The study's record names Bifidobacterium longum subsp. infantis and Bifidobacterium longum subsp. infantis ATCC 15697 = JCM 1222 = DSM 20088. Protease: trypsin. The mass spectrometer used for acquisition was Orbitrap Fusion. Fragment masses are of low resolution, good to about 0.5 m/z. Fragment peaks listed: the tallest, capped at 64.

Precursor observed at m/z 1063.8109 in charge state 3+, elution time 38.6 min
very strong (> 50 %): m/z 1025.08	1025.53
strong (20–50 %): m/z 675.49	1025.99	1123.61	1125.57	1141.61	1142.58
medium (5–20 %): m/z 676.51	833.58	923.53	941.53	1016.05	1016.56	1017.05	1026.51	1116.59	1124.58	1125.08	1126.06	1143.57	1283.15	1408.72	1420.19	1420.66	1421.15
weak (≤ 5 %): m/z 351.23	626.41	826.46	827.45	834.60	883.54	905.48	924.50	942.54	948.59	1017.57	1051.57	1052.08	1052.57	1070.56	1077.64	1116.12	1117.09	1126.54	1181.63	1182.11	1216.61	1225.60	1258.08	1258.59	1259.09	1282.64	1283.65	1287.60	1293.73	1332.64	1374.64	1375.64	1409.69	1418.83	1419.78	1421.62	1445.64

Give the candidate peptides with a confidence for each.
1. SFYEVDSIEAPWNSGVDSEEDGTPNIGFK [very high]

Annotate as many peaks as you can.
351.23: y3
626.41: b5
675.49: y6
676.51: y6 M+1
826.46: y16 2+
833.58: y8
834.60: y8 M+1
883.54: y17 2+
923.53: b8-H2O
924.50: b8-H2O M+1
941.53: b8
942.54: b8 M+1
948.59: y9
1025.08: y19 2+
1052.57: b9-H2O
1070.56: b9
1077.64: y10
1123.61: b10-H2O
1124.58: b10-H2O M+1
1125.08: y21 2+
1141.61: b10
1142.58: b10 M+1
1181.63: y22 2+
1258.08: b23 2+
1282.64: y24 2+
1293.73: y12
1408.72: y13
1409.69: y13 M+1
1420.19: b26 2+

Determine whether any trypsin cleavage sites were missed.
No site was missed.

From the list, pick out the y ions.
y3, y6, y8, y9, y10, y12, y13, y16, y17, y19, y21, y22 and y24.

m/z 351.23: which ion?
That's y3 at m/z 351.23, in other words the last 3 residues (GFK), charge 1+.